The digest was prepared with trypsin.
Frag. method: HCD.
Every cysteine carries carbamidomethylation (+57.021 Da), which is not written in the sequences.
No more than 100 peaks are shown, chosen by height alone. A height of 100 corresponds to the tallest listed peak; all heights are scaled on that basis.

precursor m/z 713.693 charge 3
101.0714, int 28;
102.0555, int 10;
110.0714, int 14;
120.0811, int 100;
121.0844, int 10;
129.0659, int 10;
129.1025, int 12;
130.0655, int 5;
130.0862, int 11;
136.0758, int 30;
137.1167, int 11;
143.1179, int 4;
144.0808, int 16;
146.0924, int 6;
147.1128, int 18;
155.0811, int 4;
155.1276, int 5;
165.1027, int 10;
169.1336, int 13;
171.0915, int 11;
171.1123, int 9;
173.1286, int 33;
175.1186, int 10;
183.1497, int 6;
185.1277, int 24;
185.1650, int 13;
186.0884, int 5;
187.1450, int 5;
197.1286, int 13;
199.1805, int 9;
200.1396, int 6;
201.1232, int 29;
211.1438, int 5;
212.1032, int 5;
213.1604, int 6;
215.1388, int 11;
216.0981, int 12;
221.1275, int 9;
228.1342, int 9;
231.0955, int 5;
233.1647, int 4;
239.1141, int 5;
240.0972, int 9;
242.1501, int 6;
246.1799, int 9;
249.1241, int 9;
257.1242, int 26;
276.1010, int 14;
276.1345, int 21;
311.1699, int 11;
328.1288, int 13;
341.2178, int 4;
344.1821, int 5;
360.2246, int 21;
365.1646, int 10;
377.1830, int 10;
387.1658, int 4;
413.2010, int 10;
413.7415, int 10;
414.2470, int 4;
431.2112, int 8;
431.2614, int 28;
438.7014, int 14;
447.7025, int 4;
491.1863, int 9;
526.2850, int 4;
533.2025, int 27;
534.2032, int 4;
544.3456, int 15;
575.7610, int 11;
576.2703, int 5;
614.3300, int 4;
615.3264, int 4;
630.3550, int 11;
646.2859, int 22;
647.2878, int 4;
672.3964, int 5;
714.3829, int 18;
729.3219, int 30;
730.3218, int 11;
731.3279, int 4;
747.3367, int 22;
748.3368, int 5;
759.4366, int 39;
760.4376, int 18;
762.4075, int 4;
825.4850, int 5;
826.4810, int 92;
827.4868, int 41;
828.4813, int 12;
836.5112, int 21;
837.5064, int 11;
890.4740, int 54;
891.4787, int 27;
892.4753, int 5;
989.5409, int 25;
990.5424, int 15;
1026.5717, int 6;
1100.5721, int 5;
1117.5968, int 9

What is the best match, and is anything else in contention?
M(ox)QQEITFQQVMSQIANVK [99%]

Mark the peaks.
imm(F) 120.0811, y8 890.4740, y7 759.4366, b6-H2O 729.3219, y4 431.2614, imm(Q) 101.0714, y8+i 891.4787, b4 533.2025, y9 989.5409, b6 747.3367, b5 646.2859, y3 360.2246, y1 147.1128, y7+i 760.4376, y9+i 990.5424, y5 544.3456, b2 276.1010, y1-H2O 129.1025, y1-NH3 130.0862, b6-H2O+i 730.3218, imm(E) 102.0555, int TFQ 377.1830, imm(F)+i 121.0844, y10 1117.5968, y2 246.1799, b2-CH4SO 212.1032, int EIT 344.1821, y6 672.3964, y8+2i 892.4753, y10-NH3 1100.5721, b6+i 748.3368, y11-H2O²⁺ 614.3300, b4+i 534.2032, b6-H2O+2i 731.3279, b5+i 647.2878

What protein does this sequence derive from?
Mitochondrial calcium uniporter regulator 1 (MCUR1, Q96AQ8), residues 211 to 228.

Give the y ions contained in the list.
y1, y2, y3, y4, y5, y6, y7, y8, y9 and y10.